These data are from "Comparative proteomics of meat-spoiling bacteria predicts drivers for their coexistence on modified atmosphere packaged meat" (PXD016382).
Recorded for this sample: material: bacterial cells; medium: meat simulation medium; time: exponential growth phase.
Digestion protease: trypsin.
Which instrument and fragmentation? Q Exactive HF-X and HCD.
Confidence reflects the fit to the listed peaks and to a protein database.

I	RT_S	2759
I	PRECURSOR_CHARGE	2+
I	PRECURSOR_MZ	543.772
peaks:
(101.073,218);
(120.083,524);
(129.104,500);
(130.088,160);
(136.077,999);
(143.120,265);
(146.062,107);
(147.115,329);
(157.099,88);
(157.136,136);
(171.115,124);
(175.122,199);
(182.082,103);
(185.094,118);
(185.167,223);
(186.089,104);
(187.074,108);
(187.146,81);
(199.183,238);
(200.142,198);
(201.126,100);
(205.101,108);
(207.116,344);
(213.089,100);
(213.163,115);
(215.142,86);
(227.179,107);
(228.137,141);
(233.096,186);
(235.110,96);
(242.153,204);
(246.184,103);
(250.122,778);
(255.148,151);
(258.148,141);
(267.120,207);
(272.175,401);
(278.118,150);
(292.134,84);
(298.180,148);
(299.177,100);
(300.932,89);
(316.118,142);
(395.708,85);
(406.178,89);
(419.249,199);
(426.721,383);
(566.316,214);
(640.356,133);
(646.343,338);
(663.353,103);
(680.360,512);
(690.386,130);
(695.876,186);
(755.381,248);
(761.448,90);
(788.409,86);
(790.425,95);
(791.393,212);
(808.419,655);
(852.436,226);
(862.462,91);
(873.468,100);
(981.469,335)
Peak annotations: Imm-Y = 136.077 | a2 = 250.122 | y6 = 808.419 | Imm-F = 120.083 | y5 = 680.360 | y2 = 272.175 | Imm-Q = 101.073 | y4 = 566.316 | y6-NH3 = 791.393 | y3 = 419.249 | y1 = 175.122 | y2-NH3 = 255.148 | b2 = 278.118 | b3 = 406.178
Top candidate: NYQNFFPR as its M+1 isotope
Confidence in the match: 0.85
Next best: YAPDAFQFK (0.10)
The fragments do not clearly separate these candidates.
Mods: none | Calculated mass: 1084.5090 Da | Bonds covered: 6 of 7 | Precursor neutral mass: 1085.529 Da (M+1 peak) | Order not shown by the fragments: N1-Y2